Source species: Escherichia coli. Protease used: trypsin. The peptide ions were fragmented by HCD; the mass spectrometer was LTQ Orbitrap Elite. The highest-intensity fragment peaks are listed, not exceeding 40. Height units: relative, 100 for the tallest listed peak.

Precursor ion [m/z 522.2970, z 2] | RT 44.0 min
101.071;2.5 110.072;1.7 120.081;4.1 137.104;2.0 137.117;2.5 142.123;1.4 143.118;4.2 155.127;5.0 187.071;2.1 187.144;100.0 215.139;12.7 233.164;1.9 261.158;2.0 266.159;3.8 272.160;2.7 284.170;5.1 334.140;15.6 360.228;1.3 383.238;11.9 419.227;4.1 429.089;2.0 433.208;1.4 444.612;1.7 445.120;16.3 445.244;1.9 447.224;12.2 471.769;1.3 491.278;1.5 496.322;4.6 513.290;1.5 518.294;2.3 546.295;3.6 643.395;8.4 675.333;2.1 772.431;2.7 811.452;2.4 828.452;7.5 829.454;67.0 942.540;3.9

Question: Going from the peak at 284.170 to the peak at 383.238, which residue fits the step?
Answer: Observed difference: 99.068. Matching residue: valine (V). Residue mass: 99.068.

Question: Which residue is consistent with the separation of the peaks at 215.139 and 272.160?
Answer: For a gap of 57.021, the match is glycine (G), with residue mass 57.021.

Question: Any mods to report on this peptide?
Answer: Yes. On the peptide: a heavy SILAC label on K9.

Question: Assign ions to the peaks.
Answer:
mz,ion
155.127,y1
284.170,y2
383.238,y3
496.322,y4
643.395,y5
772.431,y6
829.454,y7
942.540,y8
471.769,y8(2+)
215.139,b2
272.160,b3
137.117,y1-H2O
266.159,y2-H2O
811.452,y7-H2O
187.144,a2
513.290,parent-H2O(2+)
187.071,internal GE
233.164,internal FI-CO
261.158,internal FI
334.140,internal GEF
360.228,internal FIV
447.224,internal LGEF
120.081,imm. F

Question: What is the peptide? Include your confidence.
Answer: {"TLGEFIVEK[+8.0142]": 0.99}

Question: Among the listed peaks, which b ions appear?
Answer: b2 and b3.